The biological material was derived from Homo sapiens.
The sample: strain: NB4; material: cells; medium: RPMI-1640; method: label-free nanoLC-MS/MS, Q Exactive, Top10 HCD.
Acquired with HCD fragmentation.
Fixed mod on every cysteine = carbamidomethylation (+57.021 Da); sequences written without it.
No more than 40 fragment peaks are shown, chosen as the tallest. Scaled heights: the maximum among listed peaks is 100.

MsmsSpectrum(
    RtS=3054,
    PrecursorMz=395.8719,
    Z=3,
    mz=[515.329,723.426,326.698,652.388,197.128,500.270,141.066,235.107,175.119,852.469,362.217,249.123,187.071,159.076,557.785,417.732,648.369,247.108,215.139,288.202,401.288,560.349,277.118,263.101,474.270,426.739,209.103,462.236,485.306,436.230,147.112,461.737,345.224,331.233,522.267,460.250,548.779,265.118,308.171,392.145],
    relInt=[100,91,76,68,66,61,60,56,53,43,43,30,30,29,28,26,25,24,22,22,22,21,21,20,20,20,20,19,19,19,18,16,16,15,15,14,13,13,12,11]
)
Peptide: ADFEAHNILR
Probability: 0.99
Close rivals: -
Modified residues: none
Error: +0.0 ppm
Matched intensity: 69%
Bonds covered: 9 of 9
Source protein: GMP synthase [glutamine-hydrolyzing] (GMPS, P49915)
Observed mass: 1184.594 Da
Order not shown by the fragments: none
What each peak is: a2 at 159.076 | y1 at 175.119 | b2 at 187.071 | int AH at 209.103 | int DF-CO at 235.107 | int FE-CO at 249.123 | int DF at 263.101 | int FE at 277.118 | y2 at 288.202 | y5++ at 326.698 | y6++ at 362.217 | int DFE at 392.145 | y3 at 401.288 | y7-H2O++ at 417.732 | y7++ at 426.739 | int AHNI at 436.230 | y8++ at 500.270 | y4 at 515.329 | y9-H2O++ at 548.779 | y9++ at 557.785 | y5 at 652.388 | y6 at 723.426 | y7 at 852.469